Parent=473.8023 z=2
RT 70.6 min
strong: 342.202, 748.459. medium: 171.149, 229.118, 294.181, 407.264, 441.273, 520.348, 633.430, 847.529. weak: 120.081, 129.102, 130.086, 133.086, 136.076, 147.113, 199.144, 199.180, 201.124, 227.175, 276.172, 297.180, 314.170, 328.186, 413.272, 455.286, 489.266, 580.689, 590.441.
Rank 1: VVDLLIFK
Confidence: firm
Mods: none; Chemical formula: C47H79N9O11; Mass error: +0.2 ppm; Bonds covered: 7 of 7; Measured neutral mass: 945.590 Da; Residues whose order the peaks leave open: none
Identified fragments: 147.113 [y1+ +K]; 294.181 [y2+ +F]; 407.264 [y3+ +I]; 520.348 [y4+ +L]; 633.430 [y5+ +L]; 748.459 [y6+ +D]; 847.529 [y7+ +V]; 199.144 [b2+ +VV]; 314.170 [b3+ +D]; 129.102 [y1-H2O+]; 130.086 [y1-NH3+]; 276.172 [y2-H2O+]; 171.149 [a2+]; 199.180 [LL-CO internal]; 201.124 [DL-CO internal]; 227.175 [LL internal]; 229.118 [DL internal]; 328.186 [VDL internal]; 342.202 [DLL internal]; 441.273 [VDLL internal]; 455.286 [DLLI internal]; 120.081 [immonium F]

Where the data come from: Sample from Chlamydomonas reinhardtii. Conditions of this sample: material: cells, membrane-enriched pellet; treatment: UV-B; time: 16 h; medium: High Salt Medium. Protein cleavage by trypsin. Data were collected on Q Exactive HF.